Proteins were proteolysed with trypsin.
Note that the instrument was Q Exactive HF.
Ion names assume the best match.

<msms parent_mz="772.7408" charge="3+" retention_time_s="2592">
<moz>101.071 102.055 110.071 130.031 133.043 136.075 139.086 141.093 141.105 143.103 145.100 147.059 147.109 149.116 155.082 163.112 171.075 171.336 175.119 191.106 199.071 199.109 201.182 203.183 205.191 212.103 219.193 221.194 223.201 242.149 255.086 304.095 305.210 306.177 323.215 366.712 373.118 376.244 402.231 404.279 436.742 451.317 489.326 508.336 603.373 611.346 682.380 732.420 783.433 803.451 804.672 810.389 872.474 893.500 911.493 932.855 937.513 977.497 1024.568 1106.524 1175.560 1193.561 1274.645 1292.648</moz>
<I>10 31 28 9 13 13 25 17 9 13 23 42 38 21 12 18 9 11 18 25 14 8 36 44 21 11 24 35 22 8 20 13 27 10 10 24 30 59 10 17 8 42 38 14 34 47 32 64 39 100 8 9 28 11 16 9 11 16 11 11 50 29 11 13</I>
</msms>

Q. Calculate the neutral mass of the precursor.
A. Computed: 2315.201 Da. Method: (m/z − 1.00728) × 3.

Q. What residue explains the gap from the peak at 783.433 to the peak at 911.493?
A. Gap: 128.060 | Match: glutamine (Q) | Residue mass: 128.059

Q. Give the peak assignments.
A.
ion	m/z
imm. Q	101.07
imm. E	102.06
imm. C(cam)	133.04
int IQ	242.15
int C(+71.04)E	304.10
intact tag	305.21
y2(2+)	306.18
b1	376.24
y1	451.32
b2	489.33
b3	603.37
y2	611.35
y3	682.38
b4	732.42
y4	783.43
b5	803.45
y5	911.49
b6	977.50
y6	1024.57
b7	1106.52
b8-18	1175.56
b8	1193.56
b9-18	1274.65
b9	1292.65

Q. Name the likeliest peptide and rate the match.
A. (+304.21)-ALNEAC(+71.04)ESVIQTAC(+57.02)K(+304.21) (prob. 90%)

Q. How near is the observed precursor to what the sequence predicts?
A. Theory gives m/z 772.7431; the error is then -3.0 ppm.

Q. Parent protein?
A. Golgi apparatus protein 1 (GLG1, A0A452E1H0), residues 504 to 518; number of other genes with the same peptide: 4.

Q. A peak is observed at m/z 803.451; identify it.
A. The signal at m/z 803.451 is annotated b5: the first 5 residues (ALNEA), charge 1+.